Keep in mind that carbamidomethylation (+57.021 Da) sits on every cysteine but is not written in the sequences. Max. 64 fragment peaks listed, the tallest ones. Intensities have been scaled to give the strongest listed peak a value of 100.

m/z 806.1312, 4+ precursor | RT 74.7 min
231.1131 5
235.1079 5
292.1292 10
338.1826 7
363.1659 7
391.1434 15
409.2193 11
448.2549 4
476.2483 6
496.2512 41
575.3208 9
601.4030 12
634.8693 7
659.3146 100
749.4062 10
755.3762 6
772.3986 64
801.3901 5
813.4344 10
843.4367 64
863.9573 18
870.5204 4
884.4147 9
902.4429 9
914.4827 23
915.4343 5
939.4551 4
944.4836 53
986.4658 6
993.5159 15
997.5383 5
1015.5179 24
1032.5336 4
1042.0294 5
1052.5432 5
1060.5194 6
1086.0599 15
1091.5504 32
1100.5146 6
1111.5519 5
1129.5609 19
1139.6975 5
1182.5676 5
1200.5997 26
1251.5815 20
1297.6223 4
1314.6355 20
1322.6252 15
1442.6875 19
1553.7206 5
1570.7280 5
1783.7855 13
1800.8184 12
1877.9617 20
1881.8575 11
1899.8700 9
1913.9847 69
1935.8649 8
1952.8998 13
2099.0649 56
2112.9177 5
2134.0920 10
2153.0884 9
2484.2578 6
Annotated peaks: 338.1826 is y2 | 409.2193 is y3 | 496.2512 is y4 | 659.3146 is y5 | 772.3986 is y6 | 843.4367 is y7 | 944.4836 is y8 | 1091.5504 is y9 | 1251.5815 is y10 | 1322.6252 is y11 | 902.4429 is b8 | 1015.5179 is b9 | 1129.5609 is b10 | 1200.5997 is b11 | 1314.6355 is b12 | 1800.8184 is b16 | 1899.8700 is b17 | 1111.5519 is b10-18 | 1297.6223 is b12-17 | 1553.7206 is b14-17 | 1783.7855 is b16-17 | 1881.8575 is b17-18 | 1952.8998 is b18-18
Proposed sequence: TLSQTHSFLNANQQDDVACFTALYSAYR - near certain
Elemental formula: C140H209N39O47S
Calculated monoisotopic mass: 3220.4884 Da
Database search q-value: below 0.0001
Source protein: Uncharacterized protein (SMACR_03336, A0A8S8ZG01)
Precursor neutral mass: 3220.496 Da
Residues whose order the peaks leave open: T1-F8, Q13-D16, Y27-R28
Likely interfering peptide: AYGALVYSNLANASTTQNDEIRPGDIISIR (4+, m/z 806.42): 235.1079 is b2 | 292.1292 is b3 | 363.1659 is b4 | 476.2483 is b5 | 575.3208 is b6 | 601.4030 is y5 | 939.4551 is b9 | 1052.5432 is b10

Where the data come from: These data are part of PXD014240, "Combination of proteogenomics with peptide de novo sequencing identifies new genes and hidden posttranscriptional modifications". The origin of the sample is Sordaria macrospora. The sample: strain: R19027 (wild type); genotype: wild type; genome: PRJNA391581; material: mycelium; time: 7 days; medium: BMM liquid medium; method: trypsin digestion, pH 8. The digestion used trypsin.